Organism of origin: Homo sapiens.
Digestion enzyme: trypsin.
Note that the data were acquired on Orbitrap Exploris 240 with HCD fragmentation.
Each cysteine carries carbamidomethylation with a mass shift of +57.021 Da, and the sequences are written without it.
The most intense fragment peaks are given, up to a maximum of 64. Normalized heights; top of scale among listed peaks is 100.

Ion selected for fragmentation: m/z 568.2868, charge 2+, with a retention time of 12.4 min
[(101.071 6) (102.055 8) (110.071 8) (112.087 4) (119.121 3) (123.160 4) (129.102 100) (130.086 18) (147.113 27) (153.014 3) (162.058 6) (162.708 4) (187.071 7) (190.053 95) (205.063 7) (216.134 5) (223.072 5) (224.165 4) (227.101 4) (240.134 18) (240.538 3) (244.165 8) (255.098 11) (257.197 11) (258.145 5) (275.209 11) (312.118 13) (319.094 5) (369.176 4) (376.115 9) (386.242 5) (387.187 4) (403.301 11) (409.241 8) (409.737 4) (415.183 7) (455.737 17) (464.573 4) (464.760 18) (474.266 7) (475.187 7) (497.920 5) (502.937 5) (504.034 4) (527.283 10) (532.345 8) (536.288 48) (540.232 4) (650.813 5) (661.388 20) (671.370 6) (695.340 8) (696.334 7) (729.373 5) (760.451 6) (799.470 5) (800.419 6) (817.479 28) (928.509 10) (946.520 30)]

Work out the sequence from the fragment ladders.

Precursor (2+) at m/z 568.2868: neutral mass 1134.559 Da.

Beginning at water plus a proton (19.018), read the y ions from the C-terminus:
y1 147.113: +128.095 = K
y2 275.209: +128.096 = K
y3 403.301: +128.092 = K
y4 532.345: +129.044 = E
y5 661.388: +129.043 = E
y6 760.451: +99.063 = V
y7 817.479: +57.028 = G
y8 946.520: +129.041 = E
Last y ion to whole peptide (MH+): 189.05 = M(+15.99) with the terminal +42.01

In the b series, reading runs from the N-terminus and begins at a proton (1.007):
b1 190.053: +189.046 = M(+15.99) with the terminal +42.01
b2 319.094: +129.041 = E
b3 376.115: +57.021 = G
b4 475.187: +99.072 = V

The matching peptide is (ac)-M(ox)EGVEEKKK; 1134.559 Da is its calculated mass.

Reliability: very high
Fragment assignments: 147.113 y1, 275.209 y2, 403.301 y3, 532.345 y4, 661.388 y5, 760.451 y6, 817.479 y7, 409.241 y7^2+, 946.520 y8, 190.053 b1, 319.094 b2, 376.115 b3, 475.187 b4, 129.102 y1-H2O, 130.086 y1-NH3, 257.197 y2-H2O, 799.470 y7-H2O, 928.509 y8-H2O, 464.760 y8-H2O^2+, 255.098 b2-CH4SO, 312.118 b3-CH4SO, 540.232 b5-CH4SO, 162.058 a1, 536.288 precursor-CH4SO^2+, 187.071 internal-EG, 240.134 internal-EK-H2O, 258.145 internal-EK, 369.176 internal-EEK-H2O, 386.242 internal-EKK, 387.187 internal-EEK, 415.183 internal-EGVE, 102.055 immonium E